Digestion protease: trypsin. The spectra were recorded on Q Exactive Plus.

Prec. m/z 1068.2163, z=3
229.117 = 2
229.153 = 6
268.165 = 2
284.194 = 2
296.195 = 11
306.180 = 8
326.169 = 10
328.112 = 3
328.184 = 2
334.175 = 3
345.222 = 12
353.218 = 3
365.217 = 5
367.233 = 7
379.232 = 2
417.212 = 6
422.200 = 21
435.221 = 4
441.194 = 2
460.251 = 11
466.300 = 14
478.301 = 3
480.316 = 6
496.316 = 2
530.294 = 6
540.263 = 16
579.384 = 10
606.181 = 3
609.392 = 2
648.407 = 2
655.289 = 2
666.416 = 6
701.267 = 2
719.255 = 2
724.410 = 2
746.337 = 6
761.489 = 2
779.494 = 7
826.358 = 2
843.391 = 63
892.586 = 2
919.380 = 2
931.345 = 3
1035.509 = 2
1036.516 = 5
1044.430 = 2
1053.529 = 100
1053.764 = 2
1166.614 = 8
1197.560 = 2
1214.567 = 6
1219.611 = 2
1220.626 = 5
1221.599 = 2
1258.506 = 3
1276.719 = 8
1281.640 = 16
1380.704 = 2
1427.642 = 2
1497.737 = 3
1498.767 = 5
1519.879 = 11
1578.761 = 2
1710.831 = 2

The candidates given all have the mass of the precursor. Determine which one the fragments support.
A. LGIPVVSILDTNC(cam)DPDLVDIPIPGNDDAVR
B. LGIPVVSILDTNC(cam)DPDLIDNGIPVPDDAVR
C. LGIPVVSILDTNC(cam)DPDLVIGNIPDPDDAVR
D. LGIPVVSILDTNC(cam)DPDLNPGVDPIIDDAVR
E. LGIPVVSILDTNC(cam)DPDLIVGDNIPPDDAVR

Answer: A
Match counts for b and y ions: 16 for A, 10 for B, 11 for C, 10 for D and 10 for E.

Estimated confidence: 99%
Peak annotations: {"y10": 1053.529, "y8": 843.391, "y8++": 422.200, "y12": 1281.640, "int. PDLVD": 540.263, "y3": 345.222, "int. PVV": 296.195, "y4": 460.251, "int. PDL": 326.169, "b6": 579.384, "y11": 1166.614, "b8": 779.494, "int. GIPV": 367.233, "b5": 480.316, "y7": 746.337, "b7": 666.416, "int. PIPG": 365.217, "int. DPD": 328.112, "b14": 1497.737, "int. DLV": 328.184, "b7-H2O": 648.407, "b3": 284.194, "y13": 1380.704, "y8-NH3": 826.358, "int. GIP": 268.165, "b9": 892.586, "int. PVVSIL": 609.392, "int. LD": 229.117, "int. DPDL": 441.194, "y10-H2O": 1035.509, "b8-H2O": 761.489}